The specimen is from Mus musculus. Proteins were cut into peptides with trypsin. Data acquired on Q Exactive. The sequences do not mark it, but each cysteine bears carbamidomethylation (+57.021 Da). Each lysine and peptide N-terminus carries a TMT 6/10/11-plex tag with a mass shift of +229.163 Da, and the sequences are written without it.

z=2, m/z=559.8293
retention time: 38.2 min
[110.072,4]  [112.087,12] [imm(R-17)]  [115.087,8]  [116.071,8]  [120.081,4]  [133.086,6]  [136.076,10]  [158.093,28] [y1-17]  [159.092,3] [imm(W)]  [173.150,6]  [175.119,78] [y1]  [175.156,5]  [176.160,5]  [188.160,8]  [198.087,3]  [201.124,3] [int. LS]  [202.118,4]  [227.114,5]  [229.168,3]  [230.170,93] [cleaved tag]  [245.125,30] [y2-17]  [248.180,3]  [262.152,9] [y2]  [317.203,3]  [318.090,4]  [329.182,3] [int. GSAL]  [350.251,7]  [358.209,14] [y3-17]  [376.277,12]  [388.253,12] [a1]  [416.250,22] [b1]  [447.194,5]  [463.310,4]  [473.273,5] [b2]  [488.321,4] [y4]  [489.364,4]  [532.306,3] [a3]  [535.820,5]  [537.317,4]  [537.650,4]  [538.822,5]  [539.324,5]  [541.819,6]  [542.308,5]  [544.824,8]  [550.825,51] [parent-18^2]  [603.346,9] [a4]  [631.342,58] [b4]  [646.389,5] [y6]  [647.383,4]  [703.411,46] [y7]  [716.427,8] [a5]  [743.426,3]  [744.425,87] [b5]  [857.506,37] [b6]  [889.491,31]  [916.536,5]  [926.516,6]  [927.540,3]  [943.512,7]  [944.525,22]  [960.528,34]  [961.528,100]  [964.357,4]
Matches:
1. WGSALLSR (high, 95%)
Mods: only the fixed ones | Molecular formula: C48[13C]4H84N13[15N]O13 | Theoretical neutral mass: 1117.6447 Da | Mass error: -0.6 ppm | Intensity explained: 62% | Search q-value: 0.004 | Taxon: Mus musculus | Order taken from the database: S3-A4